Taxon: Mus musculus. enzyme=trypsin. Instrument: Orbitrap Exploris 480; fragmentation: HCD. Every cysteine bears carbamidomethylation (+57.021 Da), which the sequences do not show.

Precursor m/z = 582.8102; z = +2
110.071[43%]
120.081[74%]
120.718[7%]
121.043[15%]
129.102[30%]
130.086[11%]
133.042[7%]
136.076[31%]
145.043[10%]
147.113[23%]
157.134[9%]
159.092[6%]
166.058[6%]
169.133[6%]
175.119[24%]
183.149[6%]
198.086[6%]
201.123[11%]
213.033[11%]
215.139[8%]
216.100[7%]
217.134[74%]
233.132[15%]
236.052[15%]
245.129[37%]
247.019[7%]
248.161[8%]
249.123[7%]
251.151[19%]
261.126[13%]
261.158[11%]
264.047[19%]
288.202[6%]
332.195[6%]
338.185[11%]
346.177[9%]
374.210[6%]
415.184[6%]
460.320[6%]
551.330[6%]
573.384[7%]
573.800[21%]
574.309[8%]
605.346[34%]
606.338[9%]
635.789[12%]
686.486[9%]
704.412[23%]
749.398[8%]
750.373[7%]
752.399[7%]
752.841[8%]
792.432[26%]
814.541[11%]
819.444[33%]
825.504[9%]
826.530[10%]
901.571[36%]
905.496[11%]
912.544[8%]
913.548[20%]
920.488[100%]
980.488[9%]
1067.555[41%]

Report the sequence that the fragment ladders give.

In neutral form, the 2+ precursor at m/z 582.8102 has a mass of 1163.606 Da.

From the C-terminus, the y series, with water plus one proton (19.018) as its origin:
y1 175.119: +156.101 = R
y 605.346: +430.227 = an unresolved gap
y 704.412: +99.066 = V
y 819.444: +115.032 = D
y 920.488: +101.044 = T
y 1067.555: +147.067 = F
What is left from the last y ion to MH+: 97.06 = P

b-ion ladder, read starting at the N-terminus, from a single proton (1.007):
b2 245.129: +244.122 = a gap that could be F + P, or L/I + M
b3 346.177: +101.048 = T

Result: PFTDV[430.227]R, incomplete where a mass is shown.

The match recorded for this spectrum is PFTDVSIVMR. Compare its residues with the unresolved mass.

SIVM accounts for the 430.227 gap (calc. 430.225).
Total: 1163.601 Da calculated, 1163.606 Da from the precursor.

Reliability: 99%
Identified fragments:
120.081,imm F
175.119,y(1)
201.123,internal SI
217.134,a(2)
245.129,b(2)
249.123,internal FT
346.177,b(3)
573.800,prec-18^2
605.346,y(5)
704.412,y(6)
819.444,y(7)
920.488,y(8)
1067.555,y(9)